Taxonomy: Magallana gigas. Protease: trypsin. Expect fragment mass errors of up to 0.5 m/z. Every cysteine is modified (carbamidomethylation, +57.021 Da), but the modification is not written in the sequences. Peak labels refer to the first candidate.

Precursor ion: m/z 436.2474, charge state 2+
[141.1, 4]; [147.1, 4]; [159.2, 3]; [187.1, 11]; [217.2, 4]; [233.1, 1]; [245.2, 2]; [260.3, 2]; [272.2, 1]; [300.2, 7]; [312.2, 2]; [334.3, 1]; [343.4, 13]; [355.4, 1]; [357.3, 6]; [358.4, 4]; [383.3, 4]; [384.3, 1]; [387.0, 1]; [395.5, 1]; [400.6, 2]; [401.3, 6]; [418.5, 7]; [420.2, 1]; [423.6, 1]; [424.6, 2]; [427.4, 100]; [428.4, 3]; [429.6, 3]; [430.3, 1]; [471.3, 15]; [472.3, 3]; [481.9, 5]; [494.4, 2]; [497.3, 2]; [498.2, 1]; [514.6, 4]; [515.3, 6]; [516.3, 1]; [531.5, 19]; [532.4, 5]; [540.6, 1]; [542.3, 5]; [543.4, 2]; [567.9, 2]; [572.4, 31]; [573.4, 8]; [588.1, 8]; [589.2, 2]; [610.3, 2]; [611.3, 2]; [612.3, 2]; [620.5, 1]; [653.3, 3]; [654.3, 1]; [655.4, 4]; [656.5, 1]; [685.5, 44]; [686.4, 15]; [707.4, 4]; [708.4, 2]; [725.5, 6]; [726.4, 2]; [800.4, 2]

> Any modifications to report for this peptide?
None to report.

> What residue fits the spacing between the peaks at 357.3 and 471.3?
Between the peaks lies a gap of 114.0, matching asparagine (N), for which the residue mass is 114.0.

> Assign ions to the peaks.
147.1: y1+ +K | 260.3: y2+ +I | 357.3: y3+ +P | 471.3: y4+ +N | 572.4: y5+ +T | 685.5: y6+ +L | 343.4: y6++ | 800.4: y7+ +D | 187.1: b2+ +AD | 300.2: b3+ +L | 401.3: b4+ +T | 515.3: b5+ +N | 725.5: b7+ +PI | 383.3: b4-H2O+ | 497.3: b5-H2O+ | 707.4: b7-H2O+ | 159.2: a2+ | 427.4: precursor-H2O++ | 384.3: b4-H2O+ 13C | 472.3: y4+ 13C | 516.3: b5+ 13C | 573.4: y5+ 13C | 686.4: y6+ 13C | 726.4: b7+ 13C

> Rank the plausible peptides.
ADLTNPIK
Chance of being right: 99%

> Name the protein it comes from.
Choline transporter-like protein 1 (A0A8W8L2E3), residues 43 to 50; it is shared, with other genes numbering 3.

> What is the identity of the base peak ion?
m/z 427.4, ion precursor-H2O++, the whole peptide after loss of water.